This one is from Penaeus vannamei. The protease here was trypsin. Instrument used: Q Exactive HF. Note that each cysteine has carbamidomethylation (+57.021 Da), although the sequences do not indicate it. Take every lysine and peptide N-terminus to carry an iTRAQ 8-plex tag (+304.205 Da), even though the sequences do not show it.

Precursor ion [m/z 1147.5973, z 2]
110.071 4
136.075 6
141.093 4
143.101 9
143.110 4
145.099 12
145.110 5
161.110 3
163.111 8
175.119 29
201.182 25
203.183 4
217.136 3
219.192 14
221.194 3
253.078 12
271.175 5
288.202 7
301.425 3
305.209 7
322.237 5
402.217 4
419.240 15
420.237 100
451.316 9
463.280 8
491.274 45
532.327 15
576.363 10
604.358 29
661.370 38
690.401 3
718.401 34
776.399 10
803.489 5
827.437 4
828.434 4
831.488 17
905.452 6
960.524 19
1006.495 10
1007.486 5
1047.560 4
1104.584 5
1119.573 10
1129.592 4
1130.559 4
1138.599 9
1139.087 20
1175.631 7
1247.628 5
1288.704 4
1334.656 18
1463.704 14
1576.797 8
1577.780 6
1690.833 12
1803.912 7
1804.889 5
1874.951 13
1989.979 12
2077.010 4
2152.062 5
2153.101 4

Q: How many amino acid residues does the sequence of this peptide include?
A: Number of residues: 17.

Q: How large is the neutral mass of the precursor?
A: By the relation M = (m/z − 1.00728) × 2, M is 2293.180 Da.

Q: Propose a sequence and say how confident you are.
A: DALNLESQLTEDEIMIR, secure

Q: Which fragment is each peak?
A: 175.119 = y1, 271.175 = y2-NH3, 288.202 = y2, 402.217 = y3-NH3, 419.240 = y3, 420.237 = b1, 463.280 = a2, 491.274 = b2, 532.327 = y4, 576.363 = a3, 604.358 = b3, 661.370 = y5, 718.401 = b4, 776.399 = y6, 803.489 = a5, 831.488 = b5, 905.452 = y7, 960.524 = b6, 1006.495 = y8, 1047.560 = b7, 1119.573 = y9, 1138.599 = precursor-H2O++, 1139.087 = precursor-NH3++, 1175.631 = b8, 1247.628 = y10, 1288.704 = b9, 1334.656 = y11, 1463.704 = y12, 1576.797 = y13, 1690.833 = y14, 1803.912 = y15, 1874.951 = y16, 1989.979 = b15-NH3

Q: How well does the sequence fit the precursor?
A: Against the calculated m/z of 1147.5962, the error is +1.0 ppm.

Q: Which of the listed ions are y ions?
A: y1, y2, y3, y4, y5, y6, y7, y8, y9, y10, y11, y12, y13, y14, y15 and y16.

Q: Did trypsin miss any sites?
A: No missed cleavages.